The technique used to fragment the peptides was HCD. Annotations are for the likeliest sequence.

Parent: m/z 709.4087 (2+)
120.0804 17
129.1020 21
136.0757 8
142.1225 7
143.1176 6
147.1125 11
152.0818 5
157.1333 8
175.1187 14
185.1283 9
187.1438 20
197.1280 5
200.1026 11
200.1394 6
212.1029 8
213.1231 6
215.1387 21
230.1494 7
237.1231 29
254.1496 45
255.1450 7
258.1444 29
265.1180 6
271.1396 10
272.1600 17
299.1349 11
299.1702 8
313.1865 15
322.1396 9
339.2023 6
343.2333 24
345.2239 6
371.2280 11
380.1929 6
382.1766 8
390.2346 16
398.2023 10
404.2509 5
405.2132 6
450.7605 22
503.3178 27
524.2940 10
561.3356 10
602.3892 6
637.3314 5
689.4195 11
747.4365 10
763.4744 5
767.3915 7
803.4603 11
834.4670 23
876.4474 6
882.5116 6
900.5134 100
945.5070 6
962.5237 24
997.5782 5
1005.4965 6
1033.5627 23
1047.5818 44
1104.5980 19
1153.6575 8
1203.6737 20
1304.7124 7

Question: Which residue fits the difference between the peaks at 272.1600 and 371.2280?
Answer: The separation is 99.0680, consistent with valine (V) at residue mass 99.0684.

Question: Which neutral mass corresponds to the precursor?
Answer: Multiplying (m/z − 1.00728) by 2 gives a neutral mass of 1416.803 Da.

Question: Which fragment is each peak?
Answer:
147.1125 y1 +K
390.2346 y4 +GSV
503.3178 y5 +I
602.3892 y6 +V
689.4195 y7 +S
803.4603 y8 +N
900.5134 y9 +P
450.7605 y9²⁺
1047.5818 y10 +F
524.2940 y10²⁺
1203.6737 y12 +GV
1304.7124 y13 +T
215.1387 b2 +IT
272.1600 b3 +G
371.2280 b4 +V
129.1020 y1-H2O
197.1280 b2-H2O
254.1496 b3-H2O
187.1438 a2
343.2333 a4
212.1029 internal PN
258.1444 internal TGV
299.1349 internal PNS
398.2023 internal PNSV
405.2132 internal TGVF
120.0804 immonium F

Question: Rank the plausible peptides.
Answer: ITGVFPNSVIGSVK
Assignment confidence: high, 99%

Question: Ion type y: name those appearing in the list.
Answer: y1, y4, y5, y6, y7, y8, y9, y10, y12 and y13.